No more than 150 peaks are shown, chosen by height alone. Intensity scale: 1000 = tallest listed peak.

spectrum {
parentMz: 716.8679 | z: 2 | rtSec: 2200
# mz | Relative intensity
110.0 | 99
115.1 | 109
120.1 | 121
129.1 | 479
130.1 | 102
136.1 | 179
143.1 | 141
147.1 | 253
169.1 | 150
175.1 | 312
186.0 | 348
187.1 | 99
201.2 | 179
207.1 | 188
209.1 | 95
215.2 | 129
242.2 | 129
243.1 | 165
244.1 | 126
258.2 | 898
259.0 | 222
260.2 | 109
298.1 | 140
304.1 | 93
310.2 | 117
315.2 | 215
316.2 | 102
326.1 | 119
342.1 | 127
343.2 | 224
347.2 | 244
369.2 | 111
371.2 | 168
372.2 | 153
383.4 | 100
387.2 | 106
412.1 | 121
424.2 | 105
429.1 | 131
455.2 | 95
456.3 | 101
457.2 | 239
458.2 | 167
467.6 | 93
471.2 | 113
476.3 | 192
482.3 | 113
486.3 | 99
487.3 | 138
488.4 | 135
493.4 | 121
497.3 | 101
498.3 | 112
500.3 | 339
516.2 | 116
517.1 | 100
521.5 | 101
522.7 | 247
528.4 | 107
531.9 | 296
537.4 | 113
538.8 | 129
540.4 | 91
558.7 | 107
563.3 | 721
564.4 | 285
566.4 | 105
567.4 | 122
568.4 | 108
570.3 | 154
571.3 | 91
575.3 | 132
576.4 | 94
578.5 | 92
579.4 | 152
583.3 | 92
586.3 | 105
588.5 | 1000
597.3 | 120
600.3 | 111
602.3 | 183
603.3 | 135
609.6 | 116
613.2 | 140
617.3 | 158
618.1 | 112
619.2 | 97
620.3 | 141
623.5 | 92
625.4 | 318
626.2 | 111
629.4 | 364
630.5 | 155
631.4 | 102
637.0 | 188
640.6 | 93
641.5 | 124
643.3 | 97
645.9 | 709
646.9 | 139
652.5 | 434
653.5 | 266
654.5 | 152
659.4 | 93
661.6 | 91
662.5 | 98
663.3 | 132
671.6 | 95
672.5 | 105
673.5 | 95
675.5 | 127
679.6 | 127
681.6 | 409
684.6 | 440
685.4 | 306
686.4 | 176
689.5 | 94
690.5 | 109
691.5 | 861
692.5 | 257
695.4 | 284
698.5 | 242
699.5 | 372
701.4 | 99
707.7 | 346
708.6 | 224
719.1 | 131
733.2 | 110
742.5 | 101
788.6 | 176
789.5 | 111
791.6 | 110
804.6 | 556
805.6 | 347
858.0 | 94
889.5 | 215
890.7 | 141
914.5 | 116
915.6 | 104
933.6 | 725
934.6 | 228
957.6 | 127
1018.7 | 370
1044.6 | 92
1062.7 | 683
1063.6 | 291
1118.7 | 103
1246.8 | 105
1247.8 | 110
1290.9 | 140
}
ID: AADLEELKSEATR, 99%
PTMs: none
Theoretical neutral mass: 1431.7205 Da
Precursor error: +0.5 ppm
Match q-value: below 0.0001
Source protein: DnaJ domain-containing protein (TGME49_315690, A0A125YK84)
Position in protein: 71-83
Species: Toxoplasma gondii
Precursor neutral mass: 1431.721 Da
Order not shown by the fragments: A11-T12
Assigned peaks:
- 175.1: y1 +R
- 347.2: y3 +AT
- 476.3: y4 +E
- 563.3: y5 +S
- 691.5: y6 +K
- 804.6: y7 +L
- 933.6: y8 +E
- 1062.7: y9 +E
- 588.5: y10++ +L
- 645.9: y11++ +D
- 681.6: y12++ +A
- 143.1: b2 +AA
- 258.2: b3 +D
- 371.2: b4 +L
- 500.3: b5 +E
- 629.4: b6 +E
- 742.5: b7 +L
- 957.6: b9 +KS
- 1044.6: y9-H2O
- 482.3: b5-H2O
- 115.1: a2
- 707.7: precursor-H2O++
- 564.4: y5 isotope
- 630.5: b6 isotope
- 692.5: y6 isotope
- 805.6: y7 isotope
- 934.6: y8 isotope
- 1063.6: y9 isotope

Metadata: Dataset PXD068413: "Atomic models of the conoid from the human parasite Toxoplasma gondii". The sample was taken from Toxoplasma gondii. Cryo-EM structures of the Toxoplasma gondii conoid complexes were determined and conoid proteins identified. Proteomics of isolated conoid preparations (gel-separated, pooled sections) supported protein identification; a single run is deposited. Digested with trypsin. Mass spectrometer: Orbitrap Eclipse. Fragment masses are of low resolution, good to about 0.5 m/z.